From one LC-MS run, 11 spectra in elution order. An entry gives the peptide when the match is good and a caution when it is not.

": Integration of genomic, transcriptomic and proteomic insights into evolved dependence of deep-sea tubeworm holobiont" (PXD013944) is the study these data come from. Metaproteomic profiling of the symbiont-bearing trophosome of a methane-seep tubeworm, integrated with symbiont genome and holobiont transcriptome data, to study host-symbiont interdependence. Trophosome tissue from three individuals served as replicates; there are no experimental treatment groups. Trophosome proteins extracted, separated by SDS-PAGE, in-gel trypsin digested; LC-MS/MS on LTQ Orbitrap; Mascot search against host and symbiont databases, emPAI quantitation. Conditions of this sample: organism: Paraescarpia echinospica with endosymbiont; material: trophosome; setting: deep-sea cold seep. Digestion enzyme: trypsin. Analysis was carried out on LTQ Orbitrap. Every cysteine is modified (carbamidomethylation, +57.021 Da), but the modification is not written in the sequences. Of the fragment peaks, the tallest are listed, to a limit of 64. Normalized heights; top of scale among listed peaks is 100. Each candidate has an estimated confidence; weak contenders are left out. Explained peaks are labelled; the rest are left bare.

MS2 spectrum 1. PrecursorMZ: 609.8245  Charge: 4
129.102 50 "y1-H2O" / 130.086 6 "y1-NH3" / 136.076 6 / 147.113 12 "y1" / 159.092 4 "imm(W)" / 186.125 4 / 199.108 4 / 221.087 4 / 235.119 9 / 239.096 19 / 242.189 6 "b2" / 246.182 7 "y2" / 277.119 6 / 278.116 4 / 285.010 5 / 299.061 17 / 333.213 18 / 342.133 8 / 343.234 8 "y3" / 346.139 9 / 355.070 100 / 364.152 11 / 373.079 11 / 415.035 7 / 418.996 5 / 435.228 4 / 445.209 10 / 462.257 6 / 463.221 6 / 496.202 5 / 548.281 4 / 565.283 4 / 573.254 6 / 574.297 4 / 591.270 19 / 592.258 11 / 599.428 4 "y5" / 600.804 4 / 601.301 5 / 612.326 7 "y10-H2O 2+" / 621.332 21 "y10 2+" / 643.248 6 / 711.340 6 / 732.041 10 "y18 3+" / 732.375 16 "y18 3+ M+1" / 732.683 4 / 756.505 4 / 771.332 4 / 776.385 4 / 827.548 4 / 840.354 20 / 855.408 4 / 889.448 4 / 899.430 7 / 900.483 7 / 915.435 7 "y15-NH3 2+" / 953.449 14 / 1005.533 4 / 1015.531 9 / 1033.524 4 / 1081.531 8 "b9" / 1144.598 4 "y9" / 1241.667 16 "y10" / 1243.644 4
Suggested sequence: LKPHLM[+15.9949]SEEIPEDWDKKPVK selected as M+1 (strong, 90%)
Bonds covered: 8 of 19

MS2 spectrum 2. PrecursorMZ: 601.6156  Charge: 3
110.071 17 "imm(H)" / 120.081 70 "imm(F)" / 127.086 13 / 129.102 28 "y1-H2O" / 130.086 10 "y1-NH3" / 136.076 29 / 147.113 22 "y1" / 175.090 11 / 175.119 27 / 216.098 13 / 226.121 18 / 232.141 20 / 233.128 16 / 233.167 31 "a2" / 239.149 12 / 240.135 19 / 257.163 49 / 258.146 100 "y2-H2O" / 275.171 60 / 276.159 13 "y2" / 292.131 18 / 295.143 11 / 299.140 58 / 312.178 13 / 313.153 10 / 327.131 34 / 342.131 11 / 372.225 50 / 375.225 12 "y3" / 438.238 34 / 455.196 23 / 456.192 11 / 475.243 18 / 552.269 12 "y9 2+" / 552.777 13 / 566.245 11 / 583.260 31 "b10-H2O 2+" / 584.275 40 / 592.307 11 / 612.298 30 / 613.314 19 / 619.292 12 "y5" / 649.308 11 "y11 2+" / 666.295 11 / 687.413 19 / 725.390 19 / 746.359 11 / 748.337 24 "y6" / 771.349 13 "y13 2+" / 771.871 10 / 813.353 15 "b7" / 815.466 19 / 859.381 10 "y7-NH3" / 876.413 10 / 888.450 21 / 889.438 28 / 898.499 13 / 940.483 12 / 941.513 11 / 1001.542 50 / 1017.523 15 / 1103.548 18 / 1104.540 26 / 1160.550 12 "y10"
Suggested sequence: FLDEHGNLQEDEVEK selected as M+1 (very strong, 99%)
Bonds covered: 10 of 14

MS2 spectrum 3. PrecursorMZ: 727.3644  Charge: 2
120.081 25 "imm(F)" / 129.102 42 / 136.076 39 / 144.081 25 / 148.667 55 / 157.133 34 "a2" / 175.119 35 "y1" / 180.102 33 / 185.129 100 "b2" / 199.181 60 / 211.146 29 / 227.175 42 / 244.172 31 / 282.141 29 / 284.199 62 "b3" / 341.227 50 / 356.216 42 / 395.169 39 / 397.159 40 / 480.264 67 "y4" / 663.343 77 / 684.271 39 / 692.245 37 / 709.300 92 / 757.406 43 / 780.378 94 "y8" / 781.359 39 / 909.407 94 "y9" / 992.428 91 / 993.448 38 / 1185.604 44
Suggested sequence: AIVIM[+15.9949]EGGADTGFR selected as M+1 (strong, 90%)
Bonds covered: 6 of 13

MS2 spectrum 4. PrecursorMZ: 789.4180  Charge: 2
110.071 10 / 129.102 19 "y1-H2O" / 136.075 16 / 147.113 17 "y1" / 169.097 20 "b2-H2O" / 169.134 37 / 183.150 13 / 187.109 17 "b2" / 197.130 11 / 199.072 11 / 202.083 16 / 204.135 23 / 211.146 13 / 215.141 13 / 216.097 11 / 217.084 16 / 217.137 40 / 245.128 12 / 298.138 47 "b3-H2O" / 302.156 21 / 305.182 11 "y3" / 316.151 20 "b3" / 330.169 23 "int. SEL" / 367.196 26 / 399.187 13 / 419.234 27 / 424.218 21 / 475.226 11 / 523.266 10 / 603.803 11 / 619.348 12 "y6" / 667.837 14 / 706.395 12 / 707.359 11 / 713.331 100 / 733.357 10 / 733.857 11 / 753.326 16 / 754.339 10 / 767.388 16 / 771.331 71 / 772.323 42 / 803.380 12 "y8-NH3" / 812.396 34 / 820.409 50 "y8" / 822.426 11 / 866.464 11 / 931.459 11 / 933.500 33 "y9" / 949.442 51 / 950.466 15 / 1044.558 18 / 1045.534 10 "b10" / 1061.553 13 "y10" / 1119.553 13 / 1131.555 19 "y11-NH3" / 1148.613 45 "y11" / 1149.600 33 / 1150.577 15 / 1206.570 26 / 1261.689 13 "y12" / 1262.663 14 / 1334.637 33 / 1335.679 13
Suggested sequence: VSELSQINSSLNSAK selected as M+1 (very strong, 99%)
Bonds covered: 10 of 14

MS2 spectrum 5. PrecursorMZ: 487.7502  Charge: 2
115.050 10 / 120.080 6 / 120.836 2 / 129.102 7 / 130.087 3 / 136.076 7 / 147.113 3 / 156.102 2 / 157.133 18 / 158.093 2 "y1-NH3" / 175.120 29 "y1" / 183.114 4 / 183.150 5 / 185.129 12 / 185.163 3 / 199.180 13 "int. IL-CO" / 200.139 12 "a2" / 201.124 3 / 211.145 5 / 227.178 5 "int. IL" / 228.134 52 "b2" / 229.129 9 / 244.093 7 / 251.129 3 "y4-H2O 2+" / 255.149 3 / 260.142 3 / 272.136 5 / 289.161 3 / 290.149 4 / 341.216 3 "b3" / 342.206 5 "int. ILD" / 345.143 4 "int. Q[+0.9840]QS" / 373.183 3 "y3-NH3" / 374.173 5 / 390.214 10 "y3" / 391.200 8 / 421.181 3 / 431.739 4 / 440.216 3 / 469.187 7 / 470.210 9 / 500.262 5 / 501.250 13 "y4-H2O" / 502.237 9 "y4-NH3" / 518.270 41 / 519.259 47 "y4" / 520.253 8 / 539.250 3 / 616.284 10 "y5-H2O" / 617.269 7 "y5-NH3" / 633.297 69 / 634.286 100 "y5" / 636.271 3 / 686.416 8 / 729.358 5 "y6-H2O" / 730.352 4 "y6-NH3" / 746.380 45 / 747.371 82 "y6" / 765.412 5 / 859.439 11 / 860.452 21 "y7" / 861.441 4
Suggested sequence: NILDQ[+0.9840]QSR (weak, 40%); else NILDQQ[+0.9840]SR (very weak, 30%)

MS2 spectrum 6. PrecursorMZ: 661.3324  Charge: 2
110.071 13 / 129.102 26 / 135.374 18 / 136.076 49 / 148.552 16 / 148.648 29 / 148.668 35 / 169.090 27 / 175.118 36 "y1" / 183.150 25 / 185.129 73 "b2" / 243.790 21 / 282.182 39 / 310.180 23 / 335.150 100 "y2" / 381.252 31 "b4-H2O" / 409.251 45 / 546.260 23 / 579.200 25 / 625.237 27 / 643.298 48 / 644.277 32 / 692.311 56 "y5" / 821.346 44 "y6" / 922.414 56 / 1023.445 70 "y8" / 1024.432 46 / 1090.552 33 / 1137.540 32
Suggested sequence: IALTTELEDCR selected as M+1 (very strong, 99%)
Bonds covered: 6 of 10

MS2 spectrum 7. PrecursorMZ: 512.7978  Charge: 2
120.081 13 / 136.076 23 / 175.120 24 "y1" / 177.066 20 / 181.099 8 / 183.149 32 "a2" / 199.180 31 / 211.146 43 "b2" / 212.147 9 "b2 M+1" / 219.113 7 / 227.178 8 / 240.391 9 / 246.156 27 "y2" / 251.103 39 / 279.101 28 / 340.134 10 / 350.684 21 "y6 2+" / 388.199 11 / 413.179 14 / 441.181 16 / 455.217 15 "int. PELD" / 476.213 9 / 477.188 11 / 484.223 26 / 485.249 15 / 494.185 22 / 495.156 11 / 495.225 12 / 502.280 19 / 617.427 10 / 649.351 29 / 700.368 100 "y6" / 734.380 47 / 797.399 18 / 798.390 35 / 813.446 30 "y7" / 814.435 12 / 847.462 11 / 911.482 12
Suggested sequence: LPLPELDAR selected as M+1 (strong, 95%)
Bonds covered: 4 of 8

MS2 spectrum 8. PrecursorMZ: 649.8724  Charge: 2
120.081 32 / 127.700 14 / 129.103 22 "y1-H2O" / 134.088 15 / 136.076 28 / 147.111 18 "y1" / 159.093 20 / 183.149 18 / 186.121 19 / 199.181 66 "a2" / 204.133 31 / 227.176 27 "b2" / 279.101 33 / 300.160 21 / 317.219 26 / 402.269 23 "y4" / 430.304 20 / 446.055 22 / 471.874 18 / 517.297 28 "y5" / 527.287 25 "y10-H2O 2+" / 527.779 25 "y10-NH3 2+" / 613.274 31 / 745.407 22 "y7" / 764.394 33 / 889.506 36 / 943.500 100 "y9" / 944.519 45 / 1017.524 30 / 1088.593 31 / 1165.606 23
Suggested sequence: LLQPTDIDALAK selected as M+1 (very strong, 98%)
Bonds covered: 6 of 11

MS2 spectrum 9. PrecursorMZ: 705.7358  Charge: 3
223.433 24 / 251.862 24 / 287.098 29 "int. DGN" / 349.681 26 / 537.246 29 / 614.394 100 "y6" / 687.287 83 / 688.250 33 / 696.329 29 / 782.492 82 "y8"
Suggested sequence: ILLDHLVDGNELPAPGTVIK selected as M+1 (weak, 40%)

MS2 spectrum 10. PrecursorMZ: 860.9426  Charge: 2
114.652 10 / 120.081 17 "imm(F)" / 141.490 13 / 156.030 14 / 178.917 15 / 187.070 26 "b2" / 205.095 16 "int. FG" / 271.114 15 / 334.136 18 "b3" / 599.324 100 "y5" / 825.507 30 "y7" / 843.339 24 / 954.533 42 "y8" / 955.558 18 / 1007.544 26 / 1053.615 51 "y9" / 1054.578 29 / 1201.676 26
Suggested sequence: GEFGEFVELLPAQQR selected as M+1 (strong, 90%)
Bonds covered: 6 of 14

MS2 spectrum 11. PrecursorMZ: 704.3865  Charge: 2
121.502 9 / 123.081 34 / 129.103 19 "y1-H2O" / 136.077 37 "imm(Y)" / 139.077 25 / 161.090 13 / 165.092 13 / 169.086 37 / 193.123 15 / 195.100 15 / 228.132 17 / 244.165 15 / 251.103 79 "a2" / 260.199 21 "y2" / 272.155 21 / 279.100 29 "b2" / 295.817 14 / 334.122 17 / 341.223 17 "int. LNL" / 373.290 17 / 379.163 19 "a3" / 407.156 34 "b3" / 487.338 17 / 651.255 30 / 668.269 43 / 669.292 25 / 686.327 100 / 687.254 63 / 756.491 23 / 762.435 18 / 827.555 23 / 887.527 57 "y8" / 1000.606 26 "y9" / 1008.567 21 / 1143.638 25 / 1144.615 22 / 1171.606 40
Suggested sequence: DYQLSEALNLLK selected as M+1 (moderate, 70%)